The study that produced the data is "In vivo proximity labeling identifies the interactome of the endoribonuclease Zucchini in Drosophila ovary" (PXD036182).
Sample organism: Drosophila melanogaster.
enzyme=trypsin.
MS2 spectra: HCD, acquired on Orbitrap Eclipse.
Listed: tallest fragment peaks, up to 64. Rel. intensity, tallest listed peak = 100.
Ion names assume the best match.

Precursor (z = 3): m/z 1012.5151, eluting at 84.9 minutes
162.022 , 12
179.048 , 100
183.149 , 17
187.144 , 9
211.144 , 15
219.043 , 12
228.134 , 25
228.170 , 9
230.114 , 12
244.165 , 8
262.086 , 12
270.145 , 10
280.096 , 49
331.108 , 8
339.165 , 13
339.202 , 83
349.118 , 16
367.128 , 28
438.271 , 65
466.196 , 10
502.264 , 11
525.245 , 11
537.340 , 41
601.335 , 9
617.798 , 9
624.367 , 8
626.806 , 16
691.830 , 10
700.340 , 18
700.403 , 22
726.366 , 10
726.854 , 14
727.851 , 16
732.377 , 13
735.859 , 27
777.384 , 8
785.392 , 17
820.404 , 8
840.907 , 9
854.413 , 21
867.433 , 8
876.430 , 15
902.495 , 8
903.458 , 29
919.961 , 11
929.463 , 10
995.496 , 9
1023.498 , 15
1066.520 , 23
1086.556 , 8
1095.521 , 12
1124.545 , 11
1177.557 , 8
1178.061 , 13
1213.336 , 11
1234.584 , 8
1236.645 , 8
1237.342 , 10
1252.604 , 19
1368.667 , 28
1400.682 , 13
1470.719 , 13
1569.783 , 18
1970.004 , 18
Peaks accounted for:
mz,ion
179.048,y1
183.149,int PL-CO
211.144,int PL
228.134,int QV
230.114,int TQ
262.086,y2-H2O
280.096,y2
339.202,int PLQ
349.118,y3-H2O
367.128,y3
438.271,int PLQV
466.196,y4
502.264,int YPLQ
537.340,int PLQVV
617.798,b11-H2O^2+
624.367,int PLQVVS
626.806,b11^2+
691.830,b12-NH3^2+
700.340,b12^2+
726.854,b13-H2O^2+
732.377,b6
735.859,b13^2+
785.392,b14^2+
876.430,b8
903.458,y8
919.961,b17-H2O^2+
1023.498,b9
1066.520,y9
1124.545,b10
1234.584,b11-H2O
1252.604,b11
1470.719,b13
1569.783,b14
1970.004,b18
What it could be:
1. LGRQYNSGFTQFAVSSLLYPLQVVSTC[Carbamidomethyl], confident
Modifications: carbamidomethylation on C27 | Theoretical neutral mass: 3034.5222 Da | Intensity explained: 70% | Backbone bonds with an ion: 14 of 26 | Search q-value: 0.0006 | Protein: LD43650p (Mtch, Q9V3Y4) | Organism: Drosophila melanogaster | Neutral mass: 3034.523 Da | Specificity: one end was not made by the enzyme